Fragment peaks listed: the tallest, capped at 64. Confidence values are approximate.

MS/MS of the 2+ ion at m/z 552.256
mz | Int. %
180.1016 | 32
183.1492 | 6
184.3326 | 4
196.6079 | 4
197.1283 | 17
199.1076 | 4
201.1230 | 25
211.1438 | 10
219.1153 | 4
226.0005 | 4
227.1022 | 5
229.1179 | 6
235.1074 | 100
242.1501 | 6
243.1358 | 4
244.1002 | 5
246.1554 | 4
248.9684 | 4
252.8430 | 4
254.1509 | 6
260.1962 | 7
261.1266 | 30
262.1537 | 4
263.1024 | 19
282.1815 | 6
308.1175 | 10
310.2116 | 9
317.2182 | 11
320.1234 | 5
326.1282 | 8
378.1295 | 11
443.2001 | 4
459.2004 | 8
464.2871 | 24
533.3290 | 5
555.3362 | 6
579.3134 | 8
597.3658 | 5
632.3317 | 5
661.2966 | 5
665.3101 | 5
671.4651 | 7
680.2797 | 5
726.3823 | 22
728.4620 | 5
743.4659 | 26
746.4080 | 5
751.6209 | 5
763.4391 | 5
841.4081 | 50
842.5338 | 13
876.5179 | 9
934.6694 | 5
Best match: DFDFDFGIK, probability 0.99
Modifications: none; Calculated mass: 1102.4971 Da; Species: Chlorobaculum tepidum; Residues the ladder does not order: D1-F2, I8-K9
Peaks accounted for: 235.11 is a2; 260.20 is y2; 263.10 is b2; 317.22 is y3; 320.12 is internal-DFG; 378.13 is b3; 464.29 is y4; 579.31 is y5; 726.38 is y6; 841.41 is y7

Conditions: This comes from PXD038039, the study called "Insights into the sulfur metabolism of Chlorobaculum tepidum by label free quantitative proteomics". The sample originates from Chlorobaculum tepidum TLS. Sample conditions: material: whole cell lysate; time: 20 hours post incubation. Enzyme: trypsin. Method used for fragmentation: HCD.